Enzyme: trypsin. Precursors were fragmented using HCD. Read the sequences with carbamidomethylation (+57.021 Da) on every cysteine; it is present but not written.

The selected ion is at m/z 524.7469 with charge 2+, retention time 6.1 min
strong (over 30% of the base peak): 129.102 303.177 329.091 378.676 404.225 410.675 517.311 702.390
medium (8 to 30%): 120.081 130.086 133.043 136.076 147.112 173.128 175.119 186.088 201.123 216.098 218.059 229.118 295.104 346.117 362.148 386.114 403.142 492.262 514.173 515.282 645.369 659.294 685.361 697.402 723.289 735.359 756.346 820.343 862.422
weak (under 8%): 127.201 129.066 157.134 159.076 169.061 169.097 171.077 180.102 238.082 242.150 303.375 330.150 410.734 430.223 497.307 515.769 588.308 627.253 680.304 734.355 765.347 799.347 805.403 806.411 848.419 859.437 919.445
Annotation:
- y1+, 175.119
- y3+, 303.177
- y4+, 404.225
- y5+, 517.311
- y6+, 645.369
- y7+, 702.390
- y8+, 862.422
- y9+, 919.445
- y7-NH3+, 685.361
- b2-H2O+, 169.061
- b3-H2O+, 329.091
- b4-H2O+, 386.114
- b5-H2O+, 514.173
- b6-H2O+, 627.253
- a2+, 159.076
- int(CGQ), 346.117
- int(GCGQ), 403.142
- immonium C(cam), 133.043
Peptide candidates:
#1 EGCGQLTGAR, 99%
Modified residues: only the fixed ones
Molecular formula: C40H69N15O16S
Neutral mass: 1047.479 Da
Residues whose order the peaks leave open: G8-A9